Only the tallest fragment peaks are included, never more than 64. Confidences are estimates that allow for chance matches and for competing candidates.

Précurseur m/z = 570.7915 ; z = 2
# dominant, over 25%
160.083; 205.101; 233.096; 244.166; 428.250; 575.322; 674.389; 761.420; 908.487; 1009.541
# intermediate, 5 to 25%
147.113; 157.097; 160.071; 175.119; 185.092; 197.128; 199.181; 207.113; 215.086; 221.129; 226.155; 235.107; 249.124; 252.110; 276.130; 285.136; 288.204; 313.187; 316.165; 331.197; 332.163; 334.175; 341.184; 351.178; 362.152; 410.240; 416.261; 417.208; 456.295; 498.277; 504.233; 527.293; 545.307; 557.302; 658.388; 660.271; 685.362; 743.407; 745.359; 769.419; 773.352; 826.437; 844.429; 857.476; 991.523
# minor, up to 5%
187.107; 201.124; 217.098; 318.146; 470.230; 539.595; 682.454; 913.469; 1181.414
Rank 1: MTFSVFPSPK - near certain
Molecular formula: C54H81N11O14S | Mass error: -0.1 ppm | Share of listed intensity explained: 68% | Bond coverage: 9 of 9 | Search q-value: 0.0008 | Precursor neutral mass: 1139.568 Da | Residues whose order the peaks leave open: none
Identified fragments:
147.113 y(1)
157.097 int(PS-28)
185.092 int(PS)
187.107 int(SV)
205.101 a(2)
207.113 int(FS-28)
215.086 b(2)-18
217.098 int(FS-18)
221.129 int(TF-28)
226.155 y(2)-18
233.096 b(2)
235.107 int(FS)
244.166 y(2)
249.124 int(TF)
313.187 y(3)-18
316.165 int(FSV-18)
331.197 y(3)
332.163 int(FPS)
334.175 int(FSV)
362.152 b(3)-18
410.240 y(4)-18
428.250 y(4)
557.302 y(5)-18
575.322 y(5)
674.389 y(6)
743.407 y(7)-18
761.420 y(7)
908.487 y(8)
991.523 y(9)-18
1009.541 y(9)

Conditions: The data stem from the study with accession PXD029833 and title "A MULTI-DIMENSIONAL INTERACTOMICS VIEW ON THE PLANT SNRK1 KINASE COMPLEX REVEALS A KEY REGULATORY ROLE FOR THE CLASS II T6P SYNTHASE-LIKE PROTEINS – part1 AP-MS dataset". Taxonomy: Arabidopsis thaliana. The proteins underwent trypsin digestion.